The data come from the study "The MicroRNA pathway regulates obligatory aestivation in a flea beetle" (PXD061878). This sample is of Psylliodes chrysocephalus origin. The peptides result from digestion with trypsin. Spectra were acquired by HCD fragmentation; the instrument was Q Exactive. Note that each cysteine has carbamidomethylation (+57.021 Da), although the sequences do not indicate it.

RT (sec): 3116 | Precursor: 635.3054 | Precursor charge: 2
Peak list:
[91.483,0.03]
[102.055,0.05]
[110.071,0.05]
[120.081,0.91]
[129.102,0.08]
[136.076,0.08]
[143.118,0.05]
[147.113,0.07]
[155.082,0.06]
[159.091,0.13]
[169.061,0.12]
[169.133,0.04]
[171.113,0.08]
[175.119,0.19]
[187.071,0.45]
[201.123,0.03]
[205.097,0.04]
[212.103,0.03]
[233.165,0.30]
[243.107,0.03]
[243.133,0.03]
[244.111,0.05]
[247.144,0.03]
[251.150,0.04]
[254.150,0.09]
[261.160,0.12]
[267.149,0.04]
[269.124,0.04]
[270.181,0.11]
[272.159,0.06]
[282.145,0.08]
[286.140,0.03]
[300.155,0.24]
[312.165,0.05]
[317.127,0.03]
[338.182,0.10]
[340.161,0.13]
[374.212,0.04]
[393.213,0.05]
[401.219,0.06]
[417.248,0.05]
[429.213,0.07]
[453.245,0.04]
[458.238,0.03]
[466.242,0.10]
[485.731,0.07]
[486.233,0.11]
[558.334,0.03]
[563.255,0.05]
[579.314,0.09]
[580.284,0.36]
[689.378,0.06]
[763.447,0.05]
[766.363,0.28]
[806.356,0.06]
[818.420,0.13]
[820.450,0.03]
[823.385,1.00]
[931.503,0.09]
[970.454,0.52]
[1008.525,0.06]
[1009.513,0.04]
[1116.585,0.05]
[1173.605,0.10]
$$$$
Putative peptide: EGLFGWNQYR - very strong, 99%
Molecular formula: C59H80N16O16; Theoretical neutral mass: 1268.5938 Da; Share of listed intensity explained: 73%; Cleavages seen: 8 of 9; Source protein: Uncharacterized protein (PSYICH_LOCUS1702, A0A9P0CBI3); Residues: 196-205; Cleavage: one end was not made by the enzyme; Residues whose order the peaks leave open: E1-G2
Annotation:
y6: 823.385
immonium F: 120.081
y7: 970.454
b2: 187.071
y4: 580.284
int LF-CO: 233.165
y5: 766.363
b3: 300.155
y1: 175.119
immonium W: 159.091
int LF: 261.160
b2-H2O: 169.061
b5-H2O: 486.233
y2: 338.182
y3: 466.242
int GL: 171.113
b3-H2O: 282.145
immonium Y: 136.076
b4-H2O: 429.213
y7++: 485.731
y6-NH3: 806.356
a3: 272.159
int GL-CO: 143.118
y4-NH3: 563.255
a1: 102.055
int FG: 205.097
int NQ: 243.107